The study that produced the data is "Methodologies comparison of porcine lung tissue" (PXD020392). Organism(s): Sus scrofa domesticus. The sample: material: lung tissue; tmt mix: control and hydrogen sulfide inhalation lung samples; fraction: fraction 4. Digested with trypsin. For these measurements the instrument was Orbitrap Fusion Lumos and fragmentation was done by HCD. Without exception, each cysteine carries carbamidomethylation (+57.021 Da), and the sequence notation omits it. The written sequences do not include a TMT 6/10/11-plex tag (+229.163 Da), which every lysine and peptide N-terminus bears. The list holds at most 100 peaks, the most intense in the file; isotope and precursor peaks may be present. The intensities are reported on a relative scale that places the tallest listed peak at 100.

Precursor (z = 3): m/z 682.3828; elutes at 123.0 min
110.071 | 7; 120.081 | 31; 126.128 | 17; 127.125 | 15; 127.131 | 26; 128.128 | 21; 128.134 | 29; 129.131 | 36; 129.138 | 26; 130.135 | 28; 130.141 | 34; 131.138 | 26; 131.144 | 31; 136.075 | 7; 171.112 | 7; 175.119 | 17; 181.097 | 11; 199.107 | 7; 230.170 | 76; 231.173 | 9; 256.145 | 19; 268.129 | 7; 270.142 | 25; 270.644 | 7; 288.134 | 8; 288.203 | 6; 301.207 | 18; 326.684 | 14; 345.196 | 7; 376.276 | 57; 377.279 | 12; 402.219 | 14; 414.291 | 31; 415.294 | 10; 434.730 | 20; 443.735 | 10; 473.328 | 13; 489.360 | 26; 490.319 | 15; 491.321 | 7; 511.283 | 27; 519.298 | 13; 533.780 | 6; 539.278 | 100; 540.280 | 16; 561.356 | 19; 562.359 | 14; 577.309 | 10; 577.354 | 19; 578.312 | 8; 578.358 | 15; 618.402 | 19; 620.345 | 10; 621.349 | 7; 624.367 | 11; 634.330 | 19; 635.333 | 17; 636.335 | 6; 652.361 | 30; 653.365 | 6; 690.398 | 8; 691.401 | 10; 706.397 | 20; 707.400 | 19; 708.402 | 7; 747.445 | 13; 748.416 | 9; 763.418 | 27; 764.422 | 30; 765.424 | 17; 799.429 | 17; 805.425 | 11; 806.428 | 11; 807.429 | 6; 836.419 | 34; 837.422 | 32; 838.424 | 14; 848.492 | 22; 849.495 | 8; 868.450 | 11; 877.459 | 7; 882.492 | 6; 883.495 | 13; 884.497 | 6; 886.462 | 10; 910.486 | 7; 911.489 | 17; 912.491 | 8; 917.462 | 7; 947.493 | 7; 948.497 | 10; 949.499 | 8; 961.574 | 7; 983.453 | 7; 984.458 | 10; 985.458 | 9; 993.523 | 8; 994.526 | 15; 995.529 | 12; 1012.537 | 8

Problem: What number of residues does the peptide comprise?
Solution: The peptide has 14 residues.

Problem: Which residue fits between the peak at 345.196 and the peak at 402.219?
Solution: Peak-to-peak difference 57.023; matches glycine (G), residue mass 57.021.

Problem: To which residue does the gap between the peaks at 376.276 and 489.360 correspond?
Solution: Spacing 113.084 -> leucine or isoleucine (L/I), residue mass 113.084.

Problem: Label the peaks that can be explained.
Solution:
y1+	376.276
y2+	489.360
y3+	618.402
y4+	747.445
y5+	848.492
y6+	961.574
b1+	345.196
b2+	402.219
b3+	539.278
b3++	270.142
b4+	652.361
b4++	326.684
b5+	799.429
b6+	886.462
b6++	443.735
b6-H2O+	868.450
b6-H2O++	434.730
b8-H2O++	533.780
a3+	511.283
a4+	624.367
immonium H	110.071
immonium F	120.081
intact tag	230.170
reporter ion	126.128
reporter ion	127.125
reporter ion	127.131
reporter ion	128.128
reporter ion	128.134
reporter ion	129.131
reporter ion	129.138
reporter ion	130.135
reporter ion	130.141
reporter ion	131.138
reporter ion	131.144
intact tag 13C	231.173
b3++ 13C	270.644
y1+ 13C	377.279
b3+ 13C	540.280
b4+ 13C	653.365
y5+ 13C	849.495

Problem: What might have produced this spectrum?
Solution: DGHIFSPTLTEELK
Confidence: high, 99%
Alternative assignments: n/a
Apparently also in the isolation window: STTTTDM(+15.99)IAELGPAFSR, 3+, precursor 681.68. Ions: y1+ 175.119, b3+ 519.298, y5+ 577.309, b4+ 620.345, y6+ 634.330, b6+ 836.419, y9+ 947.493, b7+ 983.453